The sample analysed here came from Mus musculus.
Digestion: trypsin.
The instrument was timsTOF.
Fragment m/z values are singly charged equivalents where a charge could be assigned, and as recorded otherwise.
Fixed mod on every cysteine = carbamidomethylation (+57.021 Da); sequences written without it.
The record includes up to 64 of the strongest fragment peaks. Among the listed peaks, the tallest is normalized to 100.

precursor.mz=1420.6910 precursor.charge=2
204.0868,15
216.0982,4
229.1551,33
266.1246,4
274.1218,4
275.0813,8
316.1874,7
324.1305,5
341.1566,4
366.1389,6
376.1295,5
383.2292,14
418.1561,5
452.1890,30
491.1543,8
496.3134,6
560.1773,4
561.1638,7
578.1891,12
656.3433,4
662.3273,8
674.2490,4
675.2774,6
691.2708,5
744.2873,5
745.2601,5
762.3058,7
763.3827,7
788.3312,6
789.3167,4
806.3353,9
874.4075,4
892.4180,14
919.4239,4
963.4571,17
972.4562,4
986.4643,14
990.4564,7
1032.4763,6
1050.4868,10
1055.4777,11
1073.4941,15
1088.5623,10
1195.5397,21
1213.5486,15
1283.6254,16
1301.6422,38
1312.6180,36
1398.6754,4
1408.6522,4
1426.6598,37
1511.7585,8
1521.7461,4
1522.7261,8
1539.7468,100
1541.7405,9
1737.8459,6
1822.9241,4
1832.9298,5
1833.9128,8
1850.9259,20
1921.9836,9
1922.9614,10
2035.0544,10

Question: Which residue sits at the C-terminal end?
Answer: Leucine or isoleucine [L/I].

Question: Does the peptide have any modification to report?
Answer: None.

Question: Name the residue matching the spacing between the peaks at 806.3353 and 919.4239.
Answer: The observed gap, 113.0886, agrees with the residue mass of leucine or isoleucine (L/I), 113.0841.

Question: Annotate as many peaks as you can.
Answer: y2 +PL at 229.1551 | y3 +S at 316.1874 | y7 at 806.3353 | y8 +L at 919.4239 | y9 +A at 990.4564 | y12 +PTI at 1301.6422 | b3 +ADH at 324.1305 | b4 +Q at 452.1890 | b6 +PL at 662.3273 | b8 +TE at 892.4180 | b9 +A at 963.4571 | b10 +S at 1050.4868 | b11 +Y at 1213.5486 | b12 +V at 1312.6180 | b13 +N at 1426.6598 | b14 +L at 1539.7468 | b16 +PT at 1737.8459 | b17 +I at 1850.9259 | b18 +A at 1921.9836 | b19 +L at 2035.0544 | y7-H2O at 788.3312 | y7-NH3 at 789.3167 | y9-H2O at 972.4562 | y12-H2O at 1283.6254 | b8-H2O at 874.4075 | b10-H2O at 1032.4763 | b11-H2O at 1195.5397 | b13-H2O at 1408.6522 | b14-H2O at 1521.7461 | b14-NH3 at 1522.7261 | b17-H2O at 1832.9298 | b17-NH3 at 1833.9128 | a13 at 1398.6754 | a14 at 1511.7585 | internal NT at 216.0982 | internal HQ at 266.1246 | internal LC at 274.1218 | internal CN at 275.0813 | internal CNT at 376.1295 | internal PTIA at 383.2292 | internal NTDS at 418.1561 | internal CNTD at 491.1543 | internal PTIAL at 496.3134 | internal PTIALC at 656.3433

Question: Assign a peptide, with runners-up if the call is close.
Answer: ADHQPLTEASYVNLPTIALCNTDSPL (high, 99%)

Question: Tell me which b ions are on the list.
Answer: b3, b4, b6, b8, b9, b10, b11, b12, b13, b14, b16, b17, b18 and b19.

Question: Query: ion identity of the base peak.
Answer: At m/z 1539.7468: b14, corresponding to the first 14 residues (ADHQPLTEASYVNL), charge 1+.